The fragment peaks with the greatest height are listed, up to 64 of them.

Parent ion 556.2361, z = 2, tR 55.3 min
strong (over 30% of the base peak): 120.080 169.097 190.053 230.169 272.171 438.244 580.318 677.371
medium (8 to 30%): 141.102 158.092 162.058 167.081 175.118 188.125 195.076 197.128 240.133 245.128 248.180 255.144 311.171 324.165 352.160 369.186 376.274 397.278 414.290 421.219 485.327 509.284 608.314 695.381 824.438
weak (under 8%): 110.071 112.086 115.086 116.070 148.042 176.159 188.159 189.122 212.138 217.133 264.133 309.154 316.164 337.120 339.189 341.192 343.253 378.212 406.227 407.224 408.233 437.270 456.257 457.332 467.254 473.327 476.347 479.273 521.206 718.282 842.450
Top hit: [Acetyl]-M[Oxidation]FPAAPS[Phospho]PR 99%
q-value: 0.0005; Source protein: Nuclear pore complex protein Nup133 (NUP133, Q8WUM0); Residues: 1-9; Neutral mass: 1110.458 Da
Ion assignments:
b1: 190.053
y7-H3PO4: 677.371
y2: 272.171
y4-H3PO4: 438.244
y6-H3PO4: 580.318
imm. F: 120.080
internal-PA: 169.097
y1: 175.118
internal-PA-CO: 141.102
internal-PAA: 240.133
y8-H3PO4: 824.438
internal-FP: 245.128
a1: 162.058
y5-H3PO4: 509.284
y1-NH3: 158.092
y2-NH3: 255.144
internal-FPA: 316.164
internal-FP-CO: 217.133
b2: 337.120
imm. R-NH3: 112.086
y3-H3PO4: 341.192
y7-H3PO4²⁺: 339.189

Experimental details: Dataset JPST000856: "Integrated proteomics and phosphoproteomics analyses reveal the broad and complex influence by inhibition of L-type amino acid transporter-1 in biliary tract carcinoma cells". The sample under study is from Homo sapiens. Conditions of this sample: strain: KKU-213; material: biliary tract cancer cells; extract: IMAC phosphopeptide enrichment. The digest was prepared with trypsin. Data acquired on Q Exactive.